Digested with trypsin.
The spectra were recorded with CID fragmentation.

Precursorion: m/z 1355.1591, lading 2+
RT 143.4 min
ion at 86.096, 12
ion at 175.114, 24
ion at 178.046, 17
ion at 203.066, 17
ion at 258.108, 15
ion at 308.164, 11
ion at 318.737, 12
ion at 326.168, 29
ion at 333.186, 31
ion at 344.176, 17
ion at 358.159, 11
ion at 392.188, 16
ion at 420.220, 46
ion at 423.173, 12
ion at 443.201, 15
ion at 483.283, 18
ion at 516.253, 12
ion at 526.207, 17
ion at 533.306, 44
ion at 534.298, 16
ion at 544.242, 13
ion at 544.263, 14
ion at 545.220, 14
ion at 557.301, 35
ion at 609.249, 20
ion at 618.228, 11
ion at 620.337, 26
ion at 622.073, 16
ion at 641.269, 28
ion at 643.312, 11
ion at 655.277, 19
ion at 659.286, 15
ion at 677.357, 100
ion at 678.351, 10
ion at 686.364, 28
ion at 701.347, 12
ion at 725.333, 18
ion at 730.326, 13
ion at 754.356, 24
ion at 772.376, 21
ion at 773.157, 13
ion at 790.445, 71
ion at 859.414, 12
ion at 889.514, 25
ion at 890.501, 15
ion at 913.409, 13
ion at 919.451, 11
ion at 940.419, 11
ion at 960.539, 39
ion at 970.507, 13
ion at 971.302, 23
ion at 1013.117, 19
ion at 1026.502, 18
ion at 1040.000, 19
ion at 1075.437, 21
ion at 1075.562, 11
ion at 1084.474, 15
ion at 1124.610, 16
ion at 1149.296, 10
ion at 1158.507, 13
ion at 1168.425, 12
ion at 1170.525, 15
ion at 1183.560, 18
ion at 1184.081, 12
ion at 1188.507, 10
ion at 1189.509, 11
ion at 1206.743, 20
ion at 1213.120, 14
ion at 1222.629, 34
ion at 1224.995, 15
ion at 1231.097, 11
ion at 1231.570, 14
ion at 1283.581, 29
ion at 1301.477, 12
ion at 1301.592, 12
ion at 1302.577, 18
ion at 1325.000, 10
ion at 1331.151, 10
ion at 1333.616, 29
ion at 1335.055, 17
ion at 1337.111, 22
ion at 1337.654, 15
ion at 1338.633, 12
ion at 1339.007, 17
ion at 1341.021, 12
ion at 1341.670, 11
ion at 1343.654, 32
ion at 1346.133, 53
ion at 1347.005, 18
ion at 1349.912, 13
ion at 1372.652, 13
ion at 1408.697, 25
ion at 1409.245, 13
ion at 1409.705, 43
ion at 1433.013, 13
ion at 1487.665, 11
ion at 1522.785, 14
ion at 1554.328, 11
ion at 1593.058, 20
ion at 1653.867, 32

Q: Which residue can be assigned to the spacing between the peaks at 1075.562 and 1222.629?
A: A difference of 147.067 is observed; it matches phenylalanine (F), residue mass 147.068.

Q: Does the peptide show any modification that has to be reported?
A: Negative.

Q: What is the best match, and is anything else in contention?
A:
  ETLAEDIGEETLADFDAVLGSLSSAR	confident

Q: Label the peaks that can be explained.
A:
imm. L/I: 86.10
b3-H2O: 326.17
y3: 333.19
b3: 344.18
internal-EDI: 358.16
y4: 420.22
y5: 533.31
b5: 544.26
y6: 620.34
b6-H2O: 641.27
b6: 659.29
y7: 677.36
b7-H2O: 754.36
b7: 772.38
y8: 790.45
y9: 889.51
b9-H2O: 940.42
y10: 960.54
y11: 1075.56
b11-H2O: 1170.53
y23^2+: 1183.56
b11: 1188.51
b11 isotope: 1189.51
y12: 1222.63
y24-H2O^2+: 1231.10
b12-H2O: 1283.58
b12: 1301.59
y13: 1337.65
prec-H2O^2+: 1346.13
b13: 1372.65
y14: 1408.70
y14 isotope: 1409.71
b14: 1487.67

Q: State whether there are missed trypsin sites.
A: None present.

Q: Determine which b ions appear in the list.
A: b3, b5, b6, b7, b11, b12, b13 and b14.

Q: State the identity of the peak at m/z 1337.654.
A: Peak m/z 1337.654 -> y13: the last 13 residues (DFDAVLGSLSSAR), charge 1+.